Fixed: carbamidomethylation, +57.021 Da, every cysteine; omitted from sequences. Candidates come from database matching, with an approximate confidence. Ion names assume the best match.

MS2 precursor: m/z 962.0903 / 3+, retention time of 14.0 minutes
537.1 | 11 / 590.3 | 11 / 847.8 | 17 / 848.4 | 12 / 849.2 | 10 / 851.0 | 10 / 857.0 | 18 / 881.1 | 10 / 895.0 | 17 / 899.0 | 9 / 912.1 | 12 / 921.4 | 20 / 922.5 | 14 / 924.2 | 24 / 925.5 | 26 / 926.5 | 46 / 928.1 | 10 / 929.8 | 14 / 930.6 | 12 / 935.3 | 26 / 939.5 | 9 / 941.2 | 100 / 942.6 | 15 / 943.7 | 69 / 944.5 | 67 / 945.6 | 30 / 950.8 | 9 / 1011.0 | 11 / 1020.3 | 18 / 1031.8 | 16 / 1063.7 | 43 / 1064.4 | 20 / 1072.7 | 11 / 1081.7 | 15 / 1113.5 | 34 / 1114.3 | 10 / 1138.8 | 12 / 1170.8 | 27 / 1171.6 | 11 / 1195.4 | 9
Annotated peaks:
  590.3 y5
  1072.7 y9
  537.1 y9(2+)
  848.4 y14(2+)
  912.1 y15(2+)
  1020.3 y17(2+)
  1063.7 y18(2+)
  1113.5 y19(2+)
  1170.8 y20(2+)
  857.0 y22(3+)
  926.5 y8-18
Shortlist:
- SNDDLDVSESKGCM[Oxidation]EEKPQEVQTSR	90%
Formula: C113H186N34O50S2; Calculated mass: 2883.2498 Da; Precursor mass error: -0.3 ppm; Matched intensity: 28%; Bond coverage: 9 of 24; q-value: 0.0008; Order not fixed by the main ion series: S1-D3, D4-L5, E9-S10, G12-E16, K17-E20, V21-R25

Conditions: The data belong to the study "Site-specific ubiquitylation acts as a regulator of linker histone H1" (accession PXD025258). Sample conditions: method: intact protein mass, micrOTOF II ESI-TOF. The digest was prepared with trypsin. The experiment used CID for fragmentation. The fragment scans are low resolution (about ±0.5 m/z).